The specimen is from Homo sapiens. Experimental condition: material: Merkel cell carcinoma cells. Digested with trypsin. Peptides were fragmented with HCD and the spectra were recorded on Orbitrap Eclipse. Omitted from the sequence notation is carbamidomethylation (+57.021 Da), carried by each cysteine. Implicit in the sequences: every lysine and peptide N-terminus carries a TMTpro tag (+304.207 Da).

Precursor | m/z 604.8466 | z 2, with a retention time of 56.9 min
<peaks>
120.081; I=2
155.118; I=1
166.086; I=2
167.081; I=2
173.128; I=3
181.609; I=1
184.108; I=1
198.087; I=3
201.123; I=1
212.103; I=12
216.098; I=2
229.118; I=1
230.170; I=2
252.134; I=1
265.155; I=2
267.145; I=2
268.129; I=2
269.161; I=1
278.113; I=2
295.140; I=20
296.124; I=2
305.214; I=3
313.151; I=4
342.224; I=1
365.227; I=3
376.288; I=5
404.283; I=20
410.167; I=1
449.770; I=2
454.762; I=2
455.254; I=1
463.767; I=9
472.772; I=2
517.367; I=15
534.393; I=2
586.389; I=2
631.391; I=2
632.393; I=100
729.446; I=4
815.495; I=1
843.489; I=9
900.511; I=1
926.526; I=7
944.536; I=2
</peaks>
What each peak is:
- imm(F), 120.08
- y1, 166.09
- int(TV-CO), 173.13
- int(PN-CO), 184.11
- int(NT-H2O), 198.09
- int(TV), 201.12
- int(PN), 212.10
- int(NT), 216.10
- int(LD), 229.12
- y2, 265.16
- int(PNT-H2O), 295.14
- whole tag, 305.21
- int(PNT), 313.15
- a1, 376.29
- b1, 404.28
- b2, 517.37
- b3, 632.39
- b4, 729.45
- a5, 815.50
- b5, 843.49
- b6-H2O, 926.53
- b6, 944.54
Putative peptide: VLDPNTVF
How sure: 99%
Competing matches: nothing close
Formula: C50[13C]7H90N10[15N]2O16
Calculated mass: 1207.6773 Da
Precursor error: +1.1 ppm
Matched intensity: 83%
Backbone bonds with an ion: 7 of 7
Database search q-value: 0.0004
Source protein: Alpha-1-antiproteinase (SERPINA1, P34955)
Position in protein: 197-204
Neutral mass: 1207.679 Da